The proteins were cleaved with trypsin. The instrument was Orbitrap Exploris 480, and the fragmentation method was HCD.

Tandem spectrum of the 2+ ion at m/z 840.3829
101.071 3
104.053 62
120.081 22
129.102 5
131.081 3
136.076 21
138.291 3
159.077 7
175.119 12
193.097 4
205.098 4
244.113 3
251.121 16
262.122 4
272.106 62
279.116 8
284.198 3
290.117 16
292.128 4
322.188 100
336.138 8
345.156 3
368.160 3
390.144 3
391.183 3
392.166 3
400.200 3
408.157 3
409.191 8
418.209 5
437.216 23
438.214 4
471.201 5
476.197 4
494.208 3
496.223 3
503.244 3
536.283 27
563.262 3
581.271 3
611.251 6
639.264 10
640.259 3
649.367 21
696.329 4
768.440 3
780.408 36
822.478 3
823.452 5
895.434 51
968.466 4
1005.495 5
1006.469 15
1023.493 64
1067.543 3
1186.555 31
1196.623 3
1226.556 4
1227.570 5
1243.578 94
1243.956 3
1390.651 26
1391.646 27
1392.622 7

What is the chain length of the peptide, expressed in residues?
Length: 14 residues.

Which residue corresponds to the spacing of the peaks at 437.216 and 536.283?
Peak-to-peak difference 99.067; matches valine (V), residue mass 99.068.

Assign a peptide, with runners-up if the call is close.
GTMFGYQDMIVDFR
Confidence: 99%

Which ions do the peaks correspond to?
imm. Q	101.071
imm. M	104.053
imm. F	120.081
a2	131.081
imm. Y	136.076
b2	159.077
y1	175.119
internal-FG	205.098
internal-MF-28	251.121
a3	262.122
b3-18	272.106
internal-MF	279.116
b3	290.117
internal-YQ	292.128
y2	322.188
internal-MFG	336.138
internal-FGY	368.160
y3	437.216
b5-18	476.197
b5	494.208
internal-FGYQ	496.223
y8-18^2+	503.244
y4	536.283
b6-18	639.264
y5	649.367
y6	780.408
y7	895.434
y8-17	1006.469
y8	1023.493
y9	1186.555
y10-17	1226.556
y10-17 iso1	1227.570
y10	1243.578
y11	1390.651
y11 iso1	1391.646

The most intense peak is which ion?
m/z 322.188 corresponds to y2, i.e. the last 2 residues (FR), charge 1+.

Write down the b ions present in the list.
b2, b3 and b5.

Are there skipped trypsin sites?
Zero.